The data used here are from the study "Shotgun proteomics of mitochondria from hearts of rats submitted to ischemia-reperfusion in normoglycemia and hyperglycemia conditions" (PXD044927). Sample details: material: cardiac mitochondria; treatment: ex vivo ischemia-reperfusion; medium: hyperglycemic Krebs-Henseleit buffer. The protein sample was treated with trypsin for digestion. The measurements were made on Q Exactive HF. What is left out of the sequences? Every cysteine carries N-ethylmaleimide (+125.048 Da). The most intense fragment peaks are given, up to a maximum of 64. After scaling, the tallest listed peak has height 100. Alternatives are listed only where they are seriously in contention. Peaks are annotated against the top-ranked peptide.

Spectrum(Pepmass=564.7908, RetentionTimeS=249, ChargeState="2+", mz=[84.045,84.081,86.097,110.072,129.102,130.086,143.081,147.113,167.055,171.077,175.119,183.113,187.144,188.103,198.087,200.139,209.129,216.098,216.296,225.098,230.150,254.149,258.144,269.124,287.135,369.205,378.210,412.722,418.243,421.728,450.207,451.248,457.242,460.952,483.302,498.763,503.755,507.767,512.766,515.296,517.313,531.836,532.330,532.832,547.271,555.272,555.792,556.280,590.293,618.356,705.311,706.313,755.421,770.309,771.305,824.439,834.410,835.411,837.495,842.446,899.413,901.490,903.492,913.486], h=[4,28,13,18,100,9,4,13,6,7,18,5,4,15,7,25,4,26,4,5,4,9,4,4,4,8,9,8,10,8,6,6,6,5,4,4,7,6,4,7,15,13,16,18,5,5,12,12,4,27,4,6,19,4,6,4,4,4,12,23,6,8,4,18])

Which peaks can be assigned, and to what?
  110.07 immonium H
  175.12 y1
  188.10 a2
  198.09 b2-H2O
  216.10 b2
  225.10 internal SH
  269.12 b3-H2O
  287.14 b3
  369.21 y7-H2O++
  378.21 y7++
  412.72 y8-H2O++
  418.24 y4
  421.73 y8++
  457.24 y9++
  498.76 y10-H2O++
  507.77 y10++
  517.31 y5
  555.79 prec-H2O++
  556.28 prec-NH3++
  618.36 y6
  755.42 y7
  824.44 y8-H2O
  842.45 y8
  913.49 y9

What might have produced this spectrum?
NTASHTVATAR
How sure: firm

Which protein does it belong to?
Solute carrier family 12 member 7 (Slc12a7, Q5RK27), residues 957 to 967.

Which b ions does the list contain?
b2 and b3.

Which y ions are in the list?
y1, y4, y5, y6, y7, y8, y9 and y10.